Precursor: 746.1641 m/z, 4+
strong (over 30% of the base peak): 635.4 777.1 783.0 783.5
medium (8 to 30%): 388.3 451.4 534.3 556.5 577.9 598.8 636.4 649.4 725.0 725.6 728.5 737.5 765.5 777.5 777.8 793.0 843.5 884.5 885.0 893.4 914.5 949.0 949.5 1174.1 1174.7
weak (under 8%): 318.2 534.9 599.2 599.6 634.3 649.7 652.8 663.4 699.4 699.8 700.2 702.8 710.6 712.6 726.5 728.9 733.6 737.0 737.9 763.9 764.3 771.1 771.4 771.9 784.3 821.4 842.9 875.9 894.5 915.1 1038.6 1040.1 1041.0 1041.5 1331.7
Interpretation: (+304.21)-AYLLQNFNEEGTTEK(+304.21)PSK(+304.21)
Est. probability: 99%
Modifications: a TMTpro tag on the N-terminus, a TMTpro tag on K15 and a TMTpro tag on K18; Molecular formula: C115[13C]21H216N26[15N]6O41; Precursor error: -1.8 ppm; Bond coverage: 9 of 17; Protein's organism: Homo sapiens; Neutral mass: 2980.627 Da; Order not shown by the fragments: A1-L3, Q5-F7, N8-E9, G11-T12, T13-E14, P16-S17
Ion assignments: [(318.2, "y3++"), (451.4, "y1+"), (534.3, "y4++"), (577.9, "b7++"), (635.4, "y3+"), (636.4, "y3+ isotope"), (649.4, "y6++"), (699.4, "b9++"), (728.5, "y8++"), (737.5, "a4+"), (763.9, "b10++"), (765.5, "b4+"), (777.5, "y15+++"), (783.5, "b11-H2O++"), (842.9, "b12++"), (884.5, "b13-H2O++"), (893.4, "b5+ or b13++"), (914.5, "y11++"), (949.0, "b14-H2O++"), (1174.1, "b15++")]

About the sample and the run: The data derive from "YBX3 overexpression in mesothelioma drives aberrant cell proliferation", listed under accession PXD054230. In terms of species, the sample is from Homo sapiens. Protease for the digest: trypsin. The fragmentation method was CID, and the measurements were made on Orbitrap Fusion Lumos. The fragment scans are low resolution (about ±0.5 m/z).